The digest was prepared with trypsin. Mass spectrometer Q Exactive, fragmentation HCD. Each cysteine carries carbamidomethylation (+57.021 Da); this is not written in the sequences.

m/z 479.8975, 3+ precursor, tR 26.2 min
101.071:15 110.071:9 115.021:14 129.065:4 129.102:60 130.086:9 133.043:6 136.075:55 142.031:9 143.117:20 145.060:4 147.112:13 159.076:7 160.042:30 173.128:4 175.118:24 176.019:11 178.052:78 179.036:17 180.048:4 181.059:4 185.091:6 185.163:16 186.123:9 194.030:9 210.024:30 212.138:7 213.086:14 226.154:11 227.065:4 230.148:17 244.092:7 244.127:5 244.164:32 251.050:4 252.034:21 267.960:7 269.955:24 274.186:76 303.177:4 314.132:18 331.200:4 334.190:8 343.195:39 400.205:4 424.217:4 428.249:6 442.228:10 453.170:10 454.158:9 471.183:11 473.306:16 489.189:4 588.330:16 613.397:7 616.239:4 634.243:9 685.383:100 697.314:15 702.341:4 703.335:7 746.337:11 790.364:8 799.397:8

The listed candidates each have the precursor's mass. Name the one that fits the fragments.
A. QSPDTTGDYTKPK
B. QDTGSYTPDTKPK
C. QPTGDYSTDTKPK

Result: B, QDTGSYTPDTKPK. Counting the matched b and y ions gives 3 for A, 8 for B and 4 for C.

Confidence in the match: near certain, 99%
Labelled peaks: 147.112: y1 | 244.164: y2 | 473.306: y4 | 588.330: y5 | 685.383: y6 | 343.195: y6++ | 244.092: b2 | 489.189: b5 | 129.102: y1-H2O | 130.086: y1-NH3 | 226.154: y2-H2O | 334.190: y6-H2O++ | 227.065: b2-NH3 | 471.183: b5-H2O | 634.243: b6-H2O | 101.071: a1 | 314.132: TPD internal | 442.228: PDTK internal | 136.075: imm. Y